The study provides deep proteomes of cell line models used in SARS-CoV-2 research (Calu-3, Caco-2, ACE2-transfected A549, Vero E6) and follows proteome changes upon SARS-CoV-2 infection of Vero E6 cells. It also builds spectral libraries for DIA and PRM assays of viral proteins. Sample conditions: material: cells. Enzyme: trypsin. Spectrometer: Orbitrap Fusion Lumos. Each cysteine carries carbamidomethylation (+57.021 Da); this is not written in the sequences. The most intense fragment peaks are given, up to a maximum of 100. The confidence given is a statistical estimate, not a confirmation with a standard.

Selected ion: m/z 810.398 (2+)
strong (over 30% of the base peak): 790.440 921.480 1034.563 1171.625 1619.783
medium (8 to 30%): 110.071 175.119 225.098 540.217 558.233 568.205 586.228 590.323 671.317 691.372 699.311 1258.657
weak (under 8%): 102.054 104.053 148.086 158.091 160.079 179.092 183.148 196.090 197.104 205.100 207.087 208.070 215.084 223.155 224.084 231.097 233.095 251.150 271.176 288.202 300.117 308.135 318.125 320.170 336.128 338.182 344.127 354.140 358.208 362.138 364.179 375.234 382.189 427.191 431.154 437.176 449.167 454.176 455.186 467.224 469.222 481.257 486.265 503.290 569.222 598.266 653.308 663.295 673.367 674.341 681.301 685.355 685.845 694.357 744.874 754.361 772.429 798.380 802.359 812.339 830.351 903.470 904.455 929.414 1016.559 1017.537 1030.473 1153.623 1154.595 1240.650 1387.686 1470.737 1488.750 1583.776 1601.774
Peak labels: 102.054 Imm-E, 104.053 Imm-M, 110.071 Imm-H, 158.091 y1-NH3, 175.119 y1, 197.104 int SH-CO, 205.100 a2, 207.087 int SH-H2O, 215.084 b2-H2O, 223.155 int HL-CO, 225.098 int SH, 231.097 int TE, 233.095 b2, 251.150 int HL, 271.176 y2-NH3, 288.202 y2, 320.170 int SHL-H2O, 336.128 int ESH-H2O, 338.182 int SHL, 344.127 b3-H2O, 354.140 int ESH, 358.208 y3-NH3, 362.138 b3, 375.234 y3, 382.189 int HLM, 431.154 b4-H2O, 449.167 b4, 455.186 int TESH, 467.224 int ESHL, 469.222 int SHLM, 481.257 int HLMV, 486.265 y4-NH3, 503.290 y4, 558.233 a5, 586.228 b5, 590.323 y5, 671.317 a6, 673.367 y6-H2O, 674.341 y6-NH3, 681.301 b6-H2O, 685.355 y12-H2O 2+, 685.845 y12-NH3 2+, 691.372 y6, 694.357 y12 2+, 699.311 b6, 744.874 y13 2+, 772.429 y7-H2O, 790.440 y7, 802.359 a7, 812.339 b7-H2O, 830.351 b7, 903.470 y8-H2O, 904.455 y8-NH3, 921.480 y8, 929.414 b8, 1016.559 y9-H2O, 1017.537 y9-NH3, 1030.473 b9, 1034.563 y9, 1153.623 y10-H2O, 1154.595 y10-NH3, 1171.625 y10, 1240.650 y11-H2O, 1258.657 y11, 1387.686 y12, 1470.737 y13-H2O, 1488.750 y13, 1619.783 p
Rank 1: MTESHLMVTSQSLR
Reliability: 0.99
Intensity explained: 91%
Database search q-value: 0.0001